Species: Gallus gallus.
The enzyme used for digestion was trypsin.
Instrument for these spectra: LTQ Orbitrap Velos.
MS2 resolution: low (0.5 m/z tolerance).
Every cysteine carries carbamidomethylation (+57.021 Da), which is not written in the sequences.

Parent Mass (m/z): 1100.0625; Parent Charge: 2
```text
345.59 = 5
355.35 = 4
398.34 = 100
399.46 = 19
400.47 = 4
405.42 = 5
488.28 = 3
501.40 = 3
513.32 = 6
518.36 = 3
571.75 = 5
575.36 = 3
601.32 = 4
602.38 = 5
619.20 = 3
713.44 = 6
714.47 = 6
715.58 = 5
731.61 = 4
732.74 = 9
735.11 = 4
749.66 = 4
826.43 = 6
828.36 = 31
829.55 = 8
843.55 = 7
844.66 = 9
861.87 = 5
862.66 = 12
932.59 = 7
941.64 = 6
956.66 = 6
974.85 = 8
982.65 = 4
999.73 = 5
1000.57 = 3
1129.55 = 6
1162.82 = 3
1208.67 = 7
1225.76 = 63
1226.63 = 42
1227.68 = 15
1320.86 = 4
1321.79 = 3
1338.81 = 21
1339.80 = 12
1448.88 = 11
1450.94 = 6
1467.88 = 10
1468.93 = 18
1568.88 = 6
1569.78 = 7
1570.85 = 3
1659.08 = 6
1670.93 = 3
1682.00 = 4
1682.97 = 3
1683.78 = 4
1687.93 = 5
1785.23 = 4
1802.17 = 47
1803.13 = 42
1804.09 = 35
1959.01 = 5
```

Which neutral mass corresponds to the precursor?
2198.110 Da, i.e. (m/z − 1.00728) × 2.

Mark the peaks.
y4 (398.34), y5 +D (513.32), y9 (999.73), y11 +PE (1225.76), y12 +L (1338.81), y13 +E (1467.88), y14 +T (1568.88), y15 +L (1682.00), b3 +IIQ (355.35), b4 +Y (518.36), b6 +LT (732.74), b7 +E (861.87), b8 +L (974.85), b15 (1802.17), y9-NH3 (982.65), y11-NH3 (1208.67), y12-H2O (1320.86), y13-NH3 (1450.94), b4-NH3 (501.40), b6-H2O (714.47), b7-H2O (843.55), b7-NH3 (844.66), b8-H2O (956.66), a14 (1659.08), y4+i (399.46), y9+i (1000.57), y11+i (1226.63), y12+i (1339.80), y14+i (1569.78), y15+i (1682.97), b15+i (1803.13)

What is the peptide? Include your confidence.
IIQYLTELPENKEDDPGPK [99%]

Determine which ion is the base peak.
Identity of m/z 398.34: y4 - the last 4 residues (PGPK), charge 1+.

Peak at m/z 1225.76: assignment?
Peak m/z 1225.76 -> y11: the last 11 residues (PENKEDDPGPK), charge 1+.

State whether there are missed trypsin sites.
Cleavage did not occur after K12; the total is 1.